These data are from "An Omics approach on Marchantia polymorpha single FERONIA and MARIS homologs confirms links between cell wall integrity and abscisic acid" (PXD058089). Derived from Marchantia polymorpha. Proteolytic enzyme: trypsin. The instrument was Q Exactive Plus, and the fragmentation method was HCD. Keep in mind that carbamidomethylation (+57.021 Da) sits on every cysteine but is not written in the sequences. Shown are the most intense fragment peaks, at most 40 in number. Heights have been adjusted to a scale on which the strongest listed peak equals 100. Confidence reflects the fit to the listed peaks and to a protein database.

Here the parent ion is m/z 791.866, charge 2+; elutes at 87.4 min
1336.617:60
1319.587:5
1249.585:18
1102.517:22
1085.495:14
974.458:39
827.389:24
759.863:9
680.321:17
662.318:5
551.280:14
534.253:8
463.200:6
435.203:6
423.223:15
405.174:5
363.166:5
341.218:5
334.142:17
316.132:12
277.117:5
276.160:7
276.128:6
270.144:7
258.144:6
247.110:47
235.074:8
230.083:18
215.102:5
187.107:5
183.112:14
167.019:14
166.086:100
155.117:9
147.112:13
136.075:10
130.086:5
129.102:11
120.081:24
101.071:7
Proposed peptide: VM(+15.99)SFQFFEQFEK
Reliability: near certain, 99%
Mods: oxidation on M2; Share of listed intensity explained: 70%; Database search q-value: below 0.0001; Residues whose order the peaks leave open: V1-M2, F10-E11
Peak assignments:
- 101.071: immonium Q
- 120.081: immonium F
- 129.102: y1-H2O
- 130.086: y1-NH3
- 147.112: y1
- 183.112: b2-CH4SO
- 235.074: int. M(+15.99)S
- 247.110: b2
- 258.144: y2-H2O
- 270.144: b3-CH4SO
- 277.117: int. FE
- 316.132: b3-H2O
- 334.142: b3
- 363.166: int. SFQ
- 405.174: int. FEQ
- 423.223: y3
- 463.200: b4-H2O
- 534.253: y4-NH3
- 551.280: y4
- 662.318: y5-H2O
- 680.321: y5
- 759.863: p-CH4SO(2+)
- 827.389: y6
- 974.458: y7
- 1085.495: y8-NH3
- 1102.517: y8
- 1249.585: y9
- 1319.587: y10-NH3
- 1336.617: y10